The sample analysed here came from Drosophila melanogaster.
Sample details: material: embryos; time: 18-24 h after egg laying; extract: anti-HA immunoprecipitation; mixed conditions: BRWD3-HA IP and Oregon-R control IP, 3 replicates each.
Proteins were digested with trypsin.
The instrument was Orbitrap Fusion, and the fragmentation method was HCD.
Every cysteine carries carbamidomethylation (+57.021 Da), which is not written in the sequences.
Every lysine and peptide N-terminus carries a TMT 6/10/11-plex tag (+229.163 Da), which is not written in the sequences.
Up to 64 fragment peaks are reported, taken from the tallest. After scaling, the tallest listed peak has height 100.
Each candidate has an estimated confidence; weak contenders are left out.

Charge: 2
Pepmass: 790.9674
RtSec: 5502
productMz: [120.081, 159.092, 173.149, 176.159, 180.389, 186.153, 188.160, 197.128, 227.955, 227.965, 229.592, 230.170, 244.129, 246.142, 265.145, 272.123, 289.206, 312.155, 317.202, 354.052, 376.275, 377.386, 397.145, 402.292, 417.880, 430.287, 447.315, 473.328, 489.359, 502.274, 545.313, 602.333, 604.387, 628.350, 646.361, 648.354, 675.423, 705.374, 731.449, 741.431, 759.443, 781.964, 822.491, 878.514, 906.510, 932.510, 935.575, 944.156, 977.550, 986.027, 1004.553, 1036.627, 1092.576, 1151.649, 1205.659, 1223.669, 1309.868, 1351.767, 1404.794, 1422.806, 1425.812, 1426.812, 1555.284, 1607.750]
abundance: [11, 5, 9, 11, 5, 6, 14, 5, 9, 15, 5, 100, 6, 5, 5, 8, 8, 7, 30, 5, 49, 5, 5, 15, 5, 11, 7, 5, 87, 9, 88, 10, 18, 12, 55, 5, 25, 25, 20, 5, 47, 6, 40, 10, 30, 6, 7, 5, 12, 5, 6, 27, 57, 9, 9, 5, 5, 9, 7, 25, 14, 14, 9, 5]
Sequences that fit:
  SLDTIFADLK, 0.99
Modifications: only the fixed ones
Elemental formula: C67[13C]8H123N13[15N]2O21
Calculated mass: 1579.9227 Da
Precursor error: -1.6 ppm
Bond coverage: 9 of 9
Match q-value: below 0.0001
Residues the ladder does not order: none
Peak identities:
- 376.275: y1
- 489.359: y2
- 604.387: y3
- 675.423: y4
- 822.491: y5
- 935.575: y6
- 1036.627: y7
- 1151.649: y8
- 317.202: b1
- 430.287: b2
- 545.313: b3
- 646.361: b4
- 759.443: b5
- 906.510: b6
- 977.550: b7
- 1092.576: b8
- 1205.659: b9
- 628.350: b4-H2O
- 741.431: b5-H2O
- 289.206: a1
- 402.292: a2
- 731.449: a5
- 878.514: a6
- 781.964: prec-H2O(2+)
- 120.081: imm(F)
- 230.170: cleaved tag